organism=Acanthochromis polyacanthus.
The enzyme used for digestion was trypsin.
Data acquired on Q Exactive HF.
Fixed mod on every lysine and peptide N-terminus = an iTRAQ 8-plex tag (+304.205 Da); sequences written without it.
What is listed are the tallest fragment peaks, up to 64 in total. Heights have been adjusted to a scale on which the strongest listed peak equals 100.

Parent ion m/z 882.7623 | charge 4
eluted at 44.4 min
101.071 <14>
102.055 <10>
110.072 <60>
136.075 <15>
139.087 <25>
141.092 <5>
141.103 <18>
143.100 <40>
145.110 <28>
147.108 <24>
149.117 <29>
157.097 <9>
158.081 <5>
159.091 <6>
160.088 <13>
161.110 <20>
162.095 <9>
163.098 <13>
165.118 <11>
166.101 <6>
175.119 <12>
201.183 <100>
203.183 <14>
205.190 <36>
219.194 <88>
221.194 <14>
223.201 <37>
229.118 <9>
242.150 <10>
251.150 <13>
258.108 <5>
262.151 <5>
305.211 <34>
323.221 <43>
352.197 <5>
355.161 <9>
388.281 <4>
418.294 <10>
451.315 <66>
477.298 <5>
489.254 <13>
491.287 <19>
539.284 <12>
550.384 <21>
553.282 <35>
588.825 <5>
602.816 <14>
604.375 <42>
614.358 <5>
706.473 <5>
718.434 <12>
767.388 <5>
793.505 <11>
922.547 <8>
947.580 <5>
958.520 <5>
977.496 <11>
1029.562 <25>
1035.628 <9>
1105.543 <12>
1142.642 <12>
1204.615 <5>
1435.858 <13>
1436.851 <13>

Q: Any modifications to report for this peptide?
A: None.

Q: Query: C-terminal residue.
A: The residue is lysine (K).

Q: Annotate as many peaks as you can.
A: 451.315 [y1 +K]; 550.384 [y2 +V]; 706.473 [y4 +GV]; 793.505 [y5 +S]; 922.547 [y6 +E]; 1035.628 [y7 +L]; 477.298 [b2 +TA]; 614.358 [b3 +H]; 977.496 [b6 +SFE]; 489.254 [b6++]; 1105.543 [b7 +Q]; 553.282 [b7++]; 1204.615 [b8 +V]; 602.816 [b8++]; 767.388 [b11++ +LTD]; 101.071 [immonium Q]; 102.055 [immonium E]; 110.072 [immonium H]; 305.211 [intact tag]

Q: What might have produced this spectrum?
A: TAHSFEQVLTDITEAIKLESGVVK (90%)

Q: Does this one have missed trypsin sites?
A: 1 (after K17).

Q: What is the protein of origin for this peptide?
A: Doublecortin (A0A3Q1G6M1), residues 203 to 226; number of other genes with the same peptide: 2.